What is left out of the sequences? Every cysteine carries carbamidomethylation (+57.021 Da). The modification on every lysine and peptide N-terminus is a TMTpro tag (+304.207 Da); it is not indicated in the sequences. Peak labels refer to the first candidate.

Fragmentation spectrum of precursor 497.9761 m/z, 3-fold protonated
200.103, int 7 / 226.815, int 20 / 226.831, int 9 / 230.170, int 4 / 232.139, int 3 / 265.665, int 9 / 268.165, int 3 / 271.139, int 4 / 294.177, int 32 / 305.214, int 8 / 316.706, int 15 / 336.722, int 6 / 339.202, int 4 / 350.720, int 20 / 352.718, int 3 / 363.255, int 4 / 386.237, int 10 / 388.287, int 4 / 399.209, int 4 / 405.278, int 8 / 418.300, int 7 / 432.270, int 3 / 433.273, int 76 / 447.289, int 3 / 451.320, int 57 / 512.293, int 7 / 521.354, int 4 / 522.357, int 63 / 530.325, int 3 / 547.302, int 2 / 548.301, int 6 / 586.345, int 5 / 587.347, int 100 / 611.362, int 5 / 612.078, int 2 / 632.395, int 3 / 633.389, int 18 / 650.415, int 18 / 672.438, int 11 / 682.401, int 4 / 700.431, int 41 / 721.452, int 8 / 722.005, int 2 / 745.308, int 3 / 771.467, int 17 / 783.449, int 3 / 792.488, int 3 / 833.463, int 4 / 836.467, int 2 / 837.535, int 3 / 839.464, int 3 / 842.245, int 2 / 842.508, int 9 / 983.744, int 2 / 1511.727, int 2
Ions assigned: 451.320 (y1), 522.357 (y2), 650.415 (y3), 721.452 (y4), 792.488 (y5), 433.273 (b1), 530.325 (b2), 587.347 (b3), 700.431 (b4), 771.467 (b5), 842.508 (b6), 633.389 (y3-NH3), 352.718 (y4-NH3 2+), 405.278 (a1), 672.438 (a4), 200.103 (internal-AQ), 268.165 (internal-PGL), 271.139 (internal-AAQ), 339.202 (internal-PGLA), 305.214 (whole tag)
Suggested sequence: QPGLAAQAK, 99%
Formula: C54[13C]14H116N14[15N]4O18; Monoisotopic mass: 1490.9066 Da; Mass error: -0.1 ppm; Explained intensity: 68%; Backbone bonds with an ion: 8 of 8; Observed mass: 1490.906 Da
Apparently also in the isolation window: DAGYTAVISHR (3+, m/z 498.61): 399.209 (y3), 512.293 (y4), 548.301 (b3), 611.362 (y5), 682.401 (y6), 783.449 (y7)

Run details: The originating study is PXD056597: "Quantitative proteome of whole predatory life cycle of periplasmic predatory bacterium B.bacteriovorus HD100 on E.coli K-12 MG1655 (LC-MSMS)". Source organism: Bdellovibrio bacteriovorus HD100. Sample conditions: strain: HD100 and K-12 MG1655; material: cell pellet; genotype: wild type; medium: Ca/HEPES buffer. The peptides come from proteins digested with trypsin. Tandem mass spectra were obtained on Orbitrap Fusion Lumos.